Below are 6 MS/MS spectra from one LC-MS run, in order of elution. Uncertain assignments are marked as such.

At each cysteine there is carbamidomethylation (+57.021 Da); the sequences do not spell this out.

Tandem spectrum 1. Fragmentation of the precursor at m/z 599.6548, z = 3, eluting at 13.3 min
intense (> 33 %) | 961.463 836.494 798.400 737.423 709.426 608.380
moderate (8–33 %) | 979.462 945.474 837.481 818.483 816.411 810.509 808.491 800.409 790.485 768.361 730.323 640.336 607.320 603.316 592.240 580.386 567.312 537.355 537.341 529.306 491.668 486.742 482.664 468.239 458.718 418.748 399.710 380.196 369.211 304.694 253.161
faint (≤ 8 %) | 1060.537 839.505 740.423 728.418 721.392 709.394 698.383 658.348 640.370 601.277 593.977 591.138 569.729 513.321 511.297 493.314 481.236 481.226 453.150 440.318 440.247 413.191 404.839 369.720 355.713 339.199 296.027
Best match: no confident match

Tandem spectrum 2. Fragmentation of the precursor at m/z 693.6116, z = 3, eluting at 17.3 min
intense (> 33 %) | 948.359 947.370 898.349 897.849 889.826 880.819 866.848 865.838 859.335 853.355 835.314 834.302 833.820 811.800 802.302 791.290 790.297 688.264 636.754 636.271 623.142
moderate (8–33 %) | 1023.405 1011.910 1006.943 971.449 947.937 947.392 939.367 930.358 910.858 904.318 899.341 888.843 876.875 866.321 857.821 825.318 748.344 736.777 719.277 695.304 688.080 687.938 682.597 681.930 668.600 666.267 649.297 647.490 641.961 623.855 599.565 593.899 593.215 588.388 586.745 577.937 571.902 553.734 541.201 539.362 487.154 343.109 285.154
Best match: GQVQSYM[+15.9949]EHHCNNSTDR
Reliability: 50%
Not ruled out: -
Assigned peaks: 898.349 y14^2+ isotope, 833.820 y13^2+, 897.849 y14^2+, 790.297 y12^2+, 285.154 b3, 888.843 y14-18^2+, 947.392 y15^2+, 687.938 p-17^3+, 825.318 y13-17^2+

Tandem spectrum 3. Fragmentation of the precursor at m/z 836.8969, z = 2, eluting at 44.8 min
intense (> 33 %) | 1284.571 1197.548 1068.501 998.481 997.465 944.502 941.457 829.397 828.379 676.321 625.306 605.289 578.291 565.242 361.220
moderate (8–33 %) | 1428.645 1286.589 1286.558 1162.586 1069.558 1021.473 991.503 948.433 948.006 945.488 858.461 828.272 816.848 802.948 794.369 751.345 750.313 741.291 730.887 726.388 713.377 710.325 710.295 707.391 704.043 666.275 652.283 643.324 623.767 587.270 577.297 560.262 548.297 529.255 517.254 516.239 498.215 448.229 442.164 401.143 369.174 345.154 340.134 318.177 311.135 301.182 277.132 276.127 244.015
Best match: AFGLSEAGFNTACVTK
Reliability: 90%
Not ruled out: -
Monoisotopic mass: 1671.7927 Da | Order taken from the database: A1-G3, G8-T11, A12-K16
Assigned peaks: 1284.571 y12, 578.291 y5, 997.465 y9, 828.379 p-17^2+, 1068.501 y10, 1197.548 y11, 605.289 b6, 676.321 b7, 318.177 int. FGL, 587.270 b6-18, 276.127 b3

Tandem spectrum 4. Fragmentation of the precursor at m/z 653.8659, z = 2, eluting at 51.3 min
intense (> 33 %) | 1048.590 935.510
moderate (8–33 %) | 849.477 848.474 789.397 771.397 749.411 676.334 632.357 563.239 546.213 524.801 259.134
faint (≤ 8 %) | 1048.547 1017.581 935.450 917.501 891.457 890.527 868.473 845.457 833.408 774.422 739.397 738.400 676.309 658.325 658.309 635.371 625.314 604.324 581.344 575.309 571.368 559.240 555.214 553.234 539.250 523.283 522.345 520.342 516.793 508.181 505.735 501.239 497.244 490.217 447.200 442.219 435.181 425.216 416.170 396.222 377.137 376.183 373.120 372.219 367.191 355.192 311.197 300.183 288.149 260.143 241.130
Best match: SK[+43.0058]ISVNDFIIK
Reliability: 90%
Not ruled out: -
Monoisotopic mass: 1305.7293 Da | Order taken from the database: S1-K2, F8-K11
Assigned peaks: 935.510 y8, 1048.590 y9, 749.411 y6, 524.801 y9^2+, 259.134 b2, 848.474 y7, 372.219 b3, 442.219 b4-17, 355.192 b3-17, 520.342 y4, 635.371 y5, 917.501 y8-18, 376.183 int. DFI, 416.170 int. SVND, 241.130 b2-18

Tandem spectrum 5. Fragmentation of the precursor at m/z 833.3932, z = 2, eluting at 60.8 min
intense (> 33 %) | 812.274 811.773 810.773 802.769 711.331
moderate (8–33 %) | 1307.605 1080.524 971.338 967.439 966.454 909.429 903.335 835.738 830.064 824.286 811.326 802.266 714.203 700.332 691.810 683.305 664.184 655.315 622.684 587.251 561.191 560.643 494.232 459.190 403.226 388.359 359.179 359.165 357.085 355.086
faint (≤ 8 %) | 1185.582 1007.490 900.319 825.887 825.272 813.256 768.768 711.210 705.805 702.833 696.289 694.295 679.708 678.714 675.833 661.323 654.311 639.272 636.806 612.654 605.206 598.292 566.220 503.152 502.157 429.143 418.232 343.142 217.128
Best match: PFNPMLGETFELDR
Reliability: 70%
Not ruled out: -
Assigned peaks: 711.331 y12^2+, 1307.605 y11, 359.165 b3, 700.332 b6, 966.454 y8, 683.305 b6-17, 587.251 b5, 403.226 y3, 909.429 y7, 702.833 y12-17^2+, 217.128 a2, 654.311 y11^2+, 661.323 y5-18

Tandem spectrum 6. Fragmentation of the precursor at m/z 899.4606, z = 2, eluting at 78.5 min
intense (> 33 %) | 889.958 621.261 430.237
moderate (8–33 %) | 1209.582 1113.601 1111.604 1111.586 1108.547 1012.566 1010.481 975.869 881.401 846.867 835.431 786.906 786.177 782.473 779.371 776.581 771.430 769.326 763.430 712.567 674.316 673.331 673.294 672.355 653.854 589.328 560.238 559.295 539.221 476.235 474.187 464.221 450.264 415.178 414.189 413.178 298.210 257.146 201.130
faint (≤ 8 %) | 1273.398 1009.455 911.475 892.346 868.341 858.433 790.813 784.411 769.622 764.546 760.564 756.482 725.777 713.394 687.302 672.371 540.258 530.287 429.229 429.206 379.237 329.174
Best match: QPPWEFLQVLEPGTR isolated at M+1
Reliability: 50%
Not ruled out: -
Assigned peaks: 889.958 p-18^2+, 430.237 y4, 621.261 b5-17, 771.430 y7, 1012.566 y9, 673.331 int. PWEFL, 1108.547 b9-17, 672.371 y6

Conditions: The digestion used trypsin. The experiment used timsTOF Pro as its mass spectrometer.